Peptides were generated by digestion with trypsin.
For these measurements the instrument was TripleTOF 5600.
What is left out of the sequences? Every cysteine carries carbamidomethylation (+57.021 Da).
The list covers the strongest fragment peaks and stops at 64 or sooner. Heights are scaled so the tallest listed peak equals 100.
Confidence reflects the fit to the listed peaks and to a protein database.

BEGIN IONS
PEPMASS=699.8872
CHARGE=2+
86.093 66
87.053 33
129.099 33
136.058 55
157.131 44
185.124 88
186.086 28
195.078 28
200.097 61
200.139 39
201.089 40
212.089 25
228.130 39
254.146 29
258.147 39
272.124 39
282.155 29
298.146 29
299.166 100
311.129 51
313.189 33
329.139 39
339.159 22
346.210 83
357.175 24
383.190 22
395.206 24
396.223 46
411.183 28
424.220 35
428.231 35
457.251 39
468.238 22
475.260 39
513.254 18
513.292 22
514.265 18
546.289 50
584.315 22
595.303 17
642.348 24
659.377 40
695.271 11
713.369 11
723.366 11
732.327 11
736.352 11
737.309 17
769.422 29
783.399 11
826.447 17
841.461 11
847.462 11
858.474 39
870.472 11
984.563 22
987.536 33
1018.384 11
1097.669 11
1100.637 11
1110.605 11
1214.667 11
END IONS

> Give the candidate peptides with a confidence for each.
- IANLEAQLAEAQK 99%

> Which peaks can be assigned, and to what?
346.210 -> y3, 475.260 -> y4, 546.289 -> y5, 659.377 -> y6, 858.474 -> y8, 258.147 -> y2-NH3, 457.251 -> y4-H2O, 642.348 -> y6-NH3, 769.422 -> y7-H2O, 595.303 -> b6-NH3, 723.366 -> b7-NH3, 157.131 -> a2, 272.124 -> int. AEA, 313.189 -> int. AQL